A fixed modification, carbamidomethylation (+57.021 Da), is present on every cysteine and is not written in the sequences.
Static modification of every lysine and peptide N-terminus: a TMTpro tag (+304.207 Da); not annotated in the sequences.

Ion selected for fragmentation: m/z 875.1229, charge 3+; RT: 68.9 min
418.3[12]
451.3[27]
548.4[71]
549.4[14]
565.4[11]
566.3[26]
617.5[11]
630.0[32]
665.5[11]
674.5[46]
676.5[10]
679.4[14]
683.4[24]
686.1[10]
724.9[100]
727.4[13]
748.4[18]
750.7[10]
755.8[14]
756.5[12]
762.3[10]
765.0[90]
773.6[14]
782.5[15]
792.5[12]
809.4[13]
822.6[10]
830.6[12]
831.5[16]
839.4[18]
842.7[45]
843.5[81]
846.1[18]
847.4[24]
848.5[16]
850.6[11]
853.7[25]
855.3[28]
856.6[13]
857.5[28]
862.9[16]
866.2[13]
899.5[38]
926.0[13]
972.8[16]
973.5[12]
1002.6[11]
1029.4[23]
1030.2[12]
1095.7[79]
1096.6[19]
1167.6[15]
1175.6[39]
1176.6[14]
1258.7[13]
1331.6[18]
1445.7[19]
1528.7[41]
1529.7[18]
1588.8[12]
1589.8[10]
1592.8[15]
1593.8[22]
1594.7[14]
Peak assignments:
* 451.3 = y1
* 566.3 = y2
* 679.4 = y3
* 899.5 = y5
* 1095.7 = y7
* 1258.7 = y8
* 630.0 = y8^2
* 683.4 = b11^2
* 1528.7 = b12
* 765.0 = b12^2
* 862.9 = b14^2
* 1029.4 = b17^2
* 847.4 = b6-H2O
* 674.5 = b11-H2O^2
* 548.4 = y7^2 or y2-H2O
* 848.5 = b6-H2O iso1
* 1096.6 = y7 iso1
* 1529.7 = b12 iso1
Interpretation: SDR[Deamidated]GSGQGDSLYPVGYLDK (0.85); alternatively other (0.15)
Modifications: citrullination on R3 | Formula: C102[13C]14H181N25[15N]4O39 | Calculated monoisotopic mass: 2622.3423 Da | Precursor error: +1.8 ppm | Protein's organism: Homo sapiens | Stretches of unproven order: S1-L11, P13-V14, G15-Y16

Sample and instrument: The sample derives from Homo sapiens. Conditions of this sample: material: retina (macular punch inferior to fovea); mixed in multiplex: post-mortem interval 12 h and 18 h, 7 donors; fraction: high pH fraction 23% acetonitrile. enzyme=trypsin. The measurements used Orbitrap Eclipse as the mass spectrometer and CID for fragmentation. Low-resolution MS/MS; allow 0.5 m/z on fragment masses.